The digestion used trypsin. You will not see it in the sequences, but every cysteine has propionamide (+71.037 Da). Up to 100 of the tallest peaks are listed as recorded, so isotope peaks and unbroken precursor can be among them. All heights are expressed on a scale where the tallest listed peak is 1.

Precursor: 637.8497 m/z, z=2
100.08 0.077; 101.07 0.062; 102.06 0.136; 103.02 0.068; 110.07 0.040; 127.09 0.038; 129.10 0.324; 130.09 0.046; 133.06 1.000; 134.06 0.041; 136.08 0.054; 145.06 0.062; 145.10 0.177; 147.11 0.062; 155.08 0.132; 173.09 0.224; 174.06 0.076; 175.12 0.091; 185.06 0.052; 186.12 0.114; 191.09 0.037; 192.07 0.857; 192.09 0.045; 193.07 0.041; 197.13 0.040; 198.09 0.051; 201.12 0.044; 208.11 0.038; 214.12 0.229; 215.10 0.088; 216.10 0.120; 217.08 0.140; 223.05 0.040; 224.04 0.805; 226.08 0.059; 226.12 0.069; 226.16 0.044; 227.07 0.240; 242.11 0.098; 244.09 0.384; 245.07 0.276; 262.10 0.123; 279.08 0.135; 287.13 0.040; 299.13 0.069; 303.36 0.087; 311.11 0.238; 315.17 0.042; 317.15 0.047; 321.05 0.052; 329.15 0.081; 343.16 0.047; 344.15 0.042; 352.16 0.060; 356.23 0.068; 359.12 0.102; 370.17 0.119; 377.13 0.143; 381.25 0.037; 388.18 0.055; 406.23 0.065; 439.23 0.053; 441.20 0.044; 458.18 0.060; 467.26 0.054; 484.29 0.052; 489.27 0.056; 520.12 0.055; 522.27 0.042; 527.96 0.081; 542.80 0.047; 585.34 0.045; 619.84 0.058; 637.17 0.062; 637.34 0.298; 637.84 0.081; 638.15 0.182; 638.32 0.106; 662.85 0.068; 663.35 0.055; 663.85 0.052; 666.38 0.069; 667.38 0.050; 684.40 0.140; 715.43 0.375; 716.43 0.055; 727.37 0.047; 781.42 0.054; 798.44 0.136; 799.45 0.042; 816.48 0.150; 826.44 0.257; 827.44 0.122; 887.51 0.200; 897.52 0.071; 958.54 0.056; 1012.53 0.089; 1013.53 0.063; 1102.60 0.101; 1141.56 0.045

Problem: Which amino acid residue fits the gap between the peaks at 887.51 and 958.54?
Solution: A residue mass of 71.04, that of alanine (A), matches the observed gap of 71.03.

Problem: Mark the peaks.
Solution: 129.10 is y1-18 | 130.09 is y1-17 | 145.10 is a2 | 147.11 is y1 | 155.08 is b2-18 | 173.09 is b2 | 242.11 is b3-18 | 299.13 is b4-18 | 317.15 is b4 | 370.17 is b5-18 | 388.18 is b5 | 406.23 is y4 | 441.20 is b6-18 | 542.80 is y12-18^2 | 715.43 is y7 | 716.43 is y7 M+1 | 816.48 is y8 | 887.51 is y9 | 958.54 is y10 | 1102.60 is y12

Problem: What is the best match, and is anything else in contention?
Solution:
1. ATSGAATPVIASTK, 0.99

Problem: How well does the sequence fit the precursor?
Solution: The calculated m/z equals 637.8512; accordingly, the error equals -2.3 ppm.

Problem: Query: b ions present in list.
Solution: b2, b4 and b5.

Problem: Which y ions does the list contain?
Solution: y1, y4, y7, y8, y9, y10 and y12.